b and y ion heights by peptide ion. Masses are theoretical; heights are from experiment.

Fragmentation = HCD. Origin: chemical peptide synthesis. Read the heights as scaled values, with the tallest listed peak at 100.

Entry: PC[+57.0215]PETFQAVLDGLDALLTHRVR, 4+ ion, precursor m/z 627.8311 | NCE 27
{175.12, 3} [y1] {258.09, 6} [b2]
{483.30, 8} [y8^2] {484.19, 4} [b4]
{493.62, 2} [y13^3] {540.82, 6} [y9^2]
{585.23, 23} [b5] {597.36, 5} [y10^2]
{625.87, 28} [y11^2] {683.38, 70} [y12^2]
{732.30, 10} [b6] {739.93, 100} [y13^2]
{789.46, 38} [y14^2] {824.98, 52} [y15^2]
{860.36, 8} [b7] {889.01, 9} [y16^2]
{931.40, 22} [b8] {1030.47, 7} [b9]

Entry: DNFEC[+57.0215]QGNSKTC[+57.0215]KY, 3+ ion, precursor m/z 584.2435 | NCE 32
{182.08, 42} [y1] {230.08, 100} [b2]
{310.18, 27} [y2] {350.18, 1} [y5^2]
{377.15, 9} [b3] {393.69, 6} [y6^2]
{470.21, 16} [y3] {479.23, 22} [y8^2]
{506.19, 3} [b4] {543.26, 11} [y9^2]
{571.25, 21} [y4] {623.27, 83} [y10^2]
{687.79, 33} [y11^2] {699.35, 43} [y5]
{761.33, 31} [y12^2] {786.38, 13} [y6]
{900.42, 6} [y7] {957.45, 25} [y8]
{1085.50, 5} [y9] {1245.54, 3} [y10]

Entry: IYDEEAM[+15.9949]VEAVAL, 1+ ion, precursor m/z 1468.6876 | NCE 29
{277.15, 5} [b2] {392.18, 9} [b3]
{521.22, 11} [b4] {650.27, 23} [b5]
{721.30, 63} [b6] {868.34, 100} [b7]
{967.41, 75} [b8] {1096.45, 66} [b9]
{1167.49, 83} [b10] {1266.56, 21} [b11]
{1337.59, 9} [b12]

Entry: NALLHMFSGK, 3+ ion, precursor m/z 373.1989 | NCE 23
{147.11, 49} [y1] {186.09, 4} [b2]
{204.13, 2} [y2] {291.17, 11} [y3]
{353.67, 31} [y6^2] {410.21, 100} [y7^2]
{438.23, 13} [y4] {466.75, 40} [y8^2]
{502.27, 33} [y9^2] {569.28, 17} [y5]
{706.33, 15} [y6]